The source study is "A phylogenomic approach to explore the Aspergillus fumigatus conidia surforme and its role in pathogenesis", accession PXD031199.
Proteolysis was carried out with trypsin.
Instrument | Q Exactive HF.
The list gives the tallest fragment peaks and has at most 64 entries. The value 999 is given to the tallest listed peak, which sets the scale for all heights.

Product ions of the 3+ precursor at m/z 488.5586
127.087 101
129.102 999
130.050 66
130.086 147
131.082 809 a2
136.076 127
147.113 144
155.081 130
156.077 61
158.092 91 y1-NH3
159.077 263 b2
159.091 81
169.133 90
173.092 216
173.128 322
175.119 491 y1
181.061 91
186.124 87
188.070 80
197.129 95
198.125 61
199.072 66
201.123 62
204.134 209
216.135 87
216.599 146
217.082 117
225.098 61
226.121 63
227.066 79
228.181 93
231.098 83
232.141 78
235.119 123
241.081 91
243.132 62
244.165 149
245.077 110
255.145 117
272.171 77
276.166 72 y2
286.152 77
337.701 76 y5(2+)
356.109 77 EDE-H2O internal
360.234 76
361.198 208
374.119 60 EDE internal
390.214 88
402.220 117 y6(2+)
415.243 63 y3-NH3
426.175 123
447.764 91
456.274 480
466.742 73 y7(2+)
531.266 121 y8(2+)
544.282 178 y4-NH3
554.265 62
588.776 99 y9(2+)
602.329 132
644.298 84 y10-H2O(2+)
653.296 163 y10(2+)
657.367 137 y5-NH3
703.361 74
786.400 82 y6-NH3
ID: SAEDEEELERTR (99%)
Modified residues: none
Chemical formula: C57H94N18O27
Monoisotopic mass: 1462.6536 Da
Mass error: +0.3 ppm
Intensity explained: 33%
Bonds covered: 8 of 11
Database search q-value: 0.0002
Observed mass: 1462.654 Da
Residues whose order the peaks leave open: S1-A2, L8-R10